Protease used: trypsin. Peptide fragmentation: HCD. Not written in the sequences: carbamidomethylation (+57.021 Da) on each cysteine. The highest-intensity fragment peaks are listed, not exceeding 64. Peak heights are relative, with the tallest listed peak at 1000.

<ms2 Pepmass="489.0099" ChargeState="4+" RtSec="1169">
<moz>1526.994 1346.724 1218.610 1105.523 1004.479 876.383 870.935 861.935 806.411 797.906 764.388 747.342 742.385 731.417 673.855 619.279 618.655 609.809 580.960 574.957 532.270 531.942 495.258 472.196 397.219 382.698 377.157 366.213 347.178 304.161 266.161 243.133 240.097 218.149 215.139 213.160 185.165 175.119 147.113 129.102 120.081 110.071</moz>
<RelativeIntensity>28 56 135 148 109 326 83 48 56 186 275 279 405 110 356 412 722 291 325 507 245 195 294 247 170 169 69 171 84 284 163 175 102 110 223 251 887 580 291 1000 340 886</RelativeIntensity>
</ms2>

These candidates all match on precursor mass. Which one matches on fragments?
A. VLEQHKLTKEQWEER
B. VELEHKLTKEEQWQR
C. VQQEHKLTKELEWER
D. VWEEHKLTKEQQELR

The peptide is VLEQHKLTKEQWEER (A). Matched b and y ion counts: 17 for A, 3 for B, 5 for C and 2 for D.

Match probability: 0.99
Assigned peaks: 110.071 -> imm. H | 175.119 -> y1+ | 185.165 -> a2+ | 213.160 -> b2+ | 215.139 -> int LT | 243.133 -> int LE | 266.161 -> int HK | 304.161 -> y2+ | 495.258 -> y11+++ | 580.960 -> y13+++ | 609.809 -> y9++ | 618.655 -> y14+++ | 619.279 -> y4+ | 673.855 -> y10++ | 742.385 -> y11++ | 747.342 -> y5+ | 797.906 -> y12-NH3++ | 806.411 -> y12++ | 861.935 -> y13-H2O++ | 870.935 -> y13++ | 876.383 -> y6+ | 1004.479 -> y7+ | 1105.523 -> y8+ | 1218.610 -> y9+